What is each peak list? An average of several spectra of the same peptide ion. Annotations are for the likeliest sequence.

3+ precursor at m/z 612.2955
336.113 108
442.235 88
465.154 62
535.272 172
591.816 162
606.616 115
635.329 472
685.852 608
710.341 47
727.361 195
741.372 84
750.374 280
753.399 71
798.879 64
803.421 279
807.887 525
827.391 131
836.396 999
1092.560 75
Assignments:
ion	m/z
y14++	836.396
y11++	685.852
y13++	807.887
y10++	635.329
y12++	750.374
y6	727.361
y8++	535.272
y9++	591.816
y14-H2O++	827.391
prec-NH3+++	606.616
b3	336.113
y7++	442.235
y12-H2O++	741.372
y13-H2O++	798.879
b4	465.154
y6-NH3	710.341
Candidate sequences:
1. YGDETSLWRPPQTER [99%]
Modifications: none
Monoisotopic mass: 1833.8646 Da
Explained intensity: 91%
Bond coverage: 9 of 14

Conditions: Species of origin: Zea mays. Frag. method: CID.